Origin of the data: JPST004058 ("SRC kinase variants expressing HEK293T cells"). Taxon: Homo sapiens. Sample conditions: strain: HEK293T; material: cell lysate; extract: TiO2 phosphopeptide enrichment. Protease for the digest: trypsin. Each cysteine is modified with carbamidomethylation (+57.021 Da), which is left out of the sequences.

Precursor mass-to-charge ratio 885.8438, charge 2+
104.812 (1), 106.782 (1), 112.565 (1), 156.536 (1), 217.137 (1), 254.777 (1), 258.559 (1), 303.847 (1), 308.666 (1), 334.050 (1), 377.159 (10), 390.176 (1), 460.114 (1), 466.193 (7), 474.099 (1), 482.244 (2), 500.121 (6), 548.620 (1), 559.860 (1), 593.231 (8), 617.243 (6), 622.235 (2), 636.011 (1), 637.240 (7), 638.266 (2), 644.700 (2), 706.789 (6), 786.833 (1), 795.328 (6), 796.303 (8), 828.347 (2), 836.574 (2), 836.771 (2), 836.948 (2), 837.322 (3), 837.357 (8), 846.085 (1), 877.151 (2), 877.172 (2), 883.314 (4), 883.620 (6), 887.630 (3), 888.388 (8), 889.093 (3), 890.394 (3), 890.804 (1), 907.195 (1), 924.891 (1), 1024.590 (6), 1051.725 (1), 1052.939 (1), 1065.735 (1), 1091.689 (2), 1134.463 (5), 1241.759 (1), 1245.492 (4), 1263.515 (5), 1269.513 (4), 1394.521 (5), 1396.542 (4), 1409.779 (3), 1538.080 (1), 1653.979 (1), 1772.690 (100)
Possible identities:
1. [Gln->pyro-Glu]-QAHGMEMDY[Phospho]EEVIR	high, 90%
Chemical formula: C71H108N19O28PS2 | Mass error: -3.4 ppm | Bond coverage: 4 of 13 | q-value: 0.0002 | From protein: Syntaxin-binding protein 4 (STXBP4, Q6ZWJ1) | Neutral mass: 1769.673 Da | Order not shown by the fragments: Q1-G4, M7-D8, Y9-R14
Ions assigned:
mz,ion
888.388,y6
1134.463,y8
1263.515,y9
1394.521,y10
377.159,b4
637.240,b6
883.314,b8
1245.492,y9-H2O